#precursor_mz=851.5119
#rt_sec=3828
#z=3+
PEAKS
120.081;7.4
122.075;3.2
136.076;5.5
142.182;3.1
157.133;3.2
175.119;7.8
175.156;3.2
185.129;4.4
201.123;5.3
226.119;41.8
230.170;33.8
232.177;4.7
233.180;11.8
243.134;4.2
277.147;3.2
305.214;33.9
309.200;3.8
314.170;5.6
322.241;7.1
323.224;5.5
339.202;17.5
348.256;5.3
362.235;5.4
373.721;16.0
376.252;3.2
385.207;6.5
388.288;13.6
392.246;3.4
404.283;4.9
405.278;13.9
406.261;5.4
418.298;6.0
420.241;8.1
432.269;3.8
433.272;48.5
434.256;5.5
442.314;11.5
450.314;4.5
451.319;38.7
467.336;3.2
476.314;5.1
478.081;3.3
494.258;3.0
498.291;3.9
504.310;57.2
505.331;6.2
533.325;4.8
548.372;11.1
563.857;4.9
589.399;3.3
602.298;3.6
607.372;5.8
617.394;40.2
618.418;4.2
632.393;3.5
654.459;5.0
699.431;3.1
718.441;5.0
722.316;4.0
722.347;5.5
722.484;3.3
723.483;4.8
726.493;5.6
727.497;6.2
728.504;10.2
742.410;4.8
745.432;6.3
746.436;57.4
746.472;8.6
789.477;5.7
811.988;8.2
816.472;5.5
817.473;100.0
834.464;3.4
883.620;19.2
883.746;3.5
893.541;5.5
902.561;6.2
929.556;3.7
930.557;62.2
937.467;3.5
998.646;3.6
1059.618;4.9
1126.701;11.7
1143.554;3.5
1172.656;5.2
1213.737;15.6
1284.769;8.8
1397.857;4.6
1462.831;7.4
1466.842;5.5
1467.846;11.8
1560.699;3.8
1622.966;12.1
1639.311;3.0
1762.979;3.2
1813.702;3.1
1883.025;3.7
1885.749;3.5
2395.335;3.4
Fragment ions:
y1: 451.319
y2: 883.620
y2++: 442.314
y3: 998.646
y5: 1126.701
y5++: 563.857
y6: 1213.737
y6++: 607.372
y7: 1284.769
y8: 1397.857
y8++: 699.431
y10: 1622.966
y10++: 811.988
b1: 433.272
b2: 504.310
b3: 617.394
b4: 746.436
b5: 817.473
b6: 930.557
a1: 405.278
a2: 476.314
a3: 589.399
a4: 718.441
a5: 789.477
a6: 902.561
AL-CO internal: 157.133
AL internal: 185.129
PQ internal: 226.119
LE internal: 243.134
ALE internal: 314.170
LPQ internal: 339.202
ALEA internal: 385.207
tag ion: 305.214
Peptide call: (+304.21)-QALEALPQLASGADK(+304.21)K(+304.21)
Assignment confidence: 99%
Monoisotopic mass: 2551.5155 Da
Mass error: -0.6 ppm
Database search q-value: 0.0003
From protein: Exocyst complex component 2 (Exoc2, O54921)
Position in protein: 879-894
Taxon: Rattus norvegicus
Neutral mass: 2551.514 Da
Order taken from the database: P7-Q8, G12-A13

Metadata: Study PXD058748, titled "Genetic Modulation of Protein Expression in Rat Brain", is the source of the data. Origin (species): Rattus norvegicus. Recorded for this sample: material: whole brain. The proteins had been digested by trypsin. Instrument used: Orbitrap Fusion. Fragmentation used: HCD.